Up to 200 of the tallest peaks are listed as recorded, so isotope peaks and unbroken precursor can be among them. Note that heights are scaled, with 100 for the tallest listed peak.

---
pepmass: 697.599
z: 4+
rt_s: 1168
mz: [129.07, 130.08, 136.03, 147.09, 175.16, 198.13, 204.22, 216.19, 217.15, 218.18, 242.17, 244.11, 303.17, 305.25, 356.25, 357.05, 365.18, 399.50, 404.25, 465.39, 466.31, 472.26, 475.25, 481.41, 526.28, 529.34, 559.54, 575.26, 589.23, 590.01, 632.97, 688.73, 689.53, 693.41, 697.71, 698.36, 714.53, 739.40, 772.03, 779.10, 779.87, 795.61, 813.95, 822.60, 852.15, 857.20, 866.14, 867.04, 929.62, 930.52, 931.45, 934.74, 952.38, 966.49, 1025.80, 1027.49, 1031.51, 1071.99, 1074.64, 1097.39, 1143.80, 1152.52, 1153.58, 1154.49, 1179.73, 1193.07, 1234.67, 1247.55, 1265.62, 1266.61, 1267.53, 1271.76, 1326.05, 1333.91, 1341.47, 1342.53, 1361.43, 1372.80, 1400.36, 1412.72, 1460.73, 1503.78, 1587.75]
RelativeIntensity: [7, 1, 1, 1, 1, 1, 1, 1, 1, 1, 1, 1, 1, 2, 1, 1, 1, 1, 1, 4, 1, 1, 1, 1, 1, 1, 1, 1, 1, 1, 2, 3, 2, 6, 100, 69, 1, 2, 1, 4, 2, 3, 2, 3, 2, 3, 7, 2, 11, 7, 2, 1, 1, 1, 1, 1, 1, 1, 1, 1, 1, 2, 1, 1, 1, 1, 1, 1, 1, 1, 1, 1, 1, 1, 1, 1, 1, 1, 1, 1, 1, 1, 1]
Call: RRPMSAVYSEYSESSKPGSGGVAVTGK [98%]
Monoisotopic mass: 2786.3657 Da; Cleavages seen: 13 of 26; Source protein: RIKEN cDNA 2900026A02 gene (2900026A02Rik, A0A1B0GR85); Position in protein: 244-270; Taxon: Mus musculus; Observed mass: 2786.367 Da; Stretches of unproven order: R1-Y8, S9-E10, Y11-S12, P17-S19, G20-V22
Assigned peaks: y1 at 147.09, y2 at 204.22, y3 at 305.25, y4 at 404.25, y5 at 475.25, y8 at 688.73, y11 at 929.62, y11++ at 465.39, y12++ at 529.34, b8++ at 481.41, b10++ at 589.23, b12++ at 714.53, b13++ at 779.10, b14++ at 822.60, b15++ at 866.14, b22+++ at 772.03, b23+++ at 795.61, b9-NH3 at 1031.51, b15-H2O++ at 857.20, p-H2O++++ at 693.41, immonium Y at 136.03, y11 isotope at 930.52

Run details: The sample was prepared from Mus musculus. Sample details: strain: TX1072 female embryonic stem cell line or derived clone; material: embryonic stem cell nuclear extract; extract: anti-FLAG immunoprecipitation, on-bead digest. Enzyme: trypsin. Tandem mass spectra were obtained on Orbitrap Fusion by means of HCD fragmentation. Expect fragment mass errors of up to 0.5 m/z.